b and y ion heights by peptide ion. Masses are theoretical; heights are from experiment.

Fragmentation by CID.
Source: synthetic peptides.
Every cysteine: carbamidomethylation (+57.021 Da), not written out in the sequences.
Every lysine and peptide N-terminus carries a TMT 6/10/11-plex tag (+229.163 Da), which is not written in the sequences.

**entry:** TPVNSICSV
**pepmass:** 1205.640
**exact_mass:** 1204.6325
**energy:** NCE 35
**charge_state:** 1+
|| mass || Rel. Int. || label ||
|| 365.15 || 1 || y(3) ||
|| 527.34 || 27 || b(3) ||
|| 641.38 || 40 || b(4) ||
|| 679.31 || 4 || y(6) ||
|| 728.41 || 84 || b(5) ||
|| 841.50 || 100 || b(6) ||
|| 875.43 || 88 || y(8) ||
|| 1001.53 || 84 || b(7) ||
|| 1088.56 || 69 || b(8) ||
//

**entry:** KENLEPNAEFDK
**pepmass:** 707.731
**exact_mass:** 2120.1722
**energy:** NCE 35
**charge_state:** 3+
|| mass || Rel. Int. || label ||
|| 294.22 || 1 || b(1)++ ||
|| 358.74 || 5 || b(2)++ ||
|| 376.28 || 35 || y(1) ||
|| 384.21 || 1 || y(4)++ ||
|| 415.76 || 13 || b(3)++ ||
|| 472.30 || 16 || b(4)++ ||
|| 476.75 || 1 || y(6)++ ||
|| 491.30 || 11 || y(2) ||
|| 525.28 || 24 || y(7)++ ||
|| 536.82 || 100 || b(5)++ ||
|| 585.35 || 6 || b(6)++ ||
|| 587.43 || 9 || b(1) ||
|| 638.37 || 28 || y(3) ||
|| 642.37 || 28 || b(7)++ ||
|| 646.34 || 1 || y(9)++ ||
|| 677.89 || 16 || b(8)++ ||
|| 716.47 || 1 || b(2) ||
|| 742.41 || 27 || b(9)++ ||
|| 767.41 || 19 || y(4) ||
|| 815.95 || 6 || b(10)++ ||
|| 830.51 || 3 || b(3) ||
|| 838.45 || 14 || y(5) ||
|| 873.46 || 37 || b(11)++ ||
|| 943.60 || 5 || b(4) ||
|| 952.49 || 8 || y(6) ||
|| 1049.55 || 38 || y(7) ||
|| 1072.64 || 29 || b(5) ||
|| 1178.59 || 3 || y(8) ||
//

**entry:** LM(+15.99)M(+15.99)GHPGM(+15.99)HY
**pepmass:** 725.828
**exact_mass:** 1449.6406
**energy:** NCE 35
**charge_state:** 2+
|| mass || Rel. Int. || label ||
|| 319.14 || 1 || y(2) ||
|| 620.25 || 10 || y(5) ||
|| 635.29 || 4 || b(9)++ ||
|| 694.35 || 100 || b(4) ||
|| 831.41 || 10 || b(5) ||
//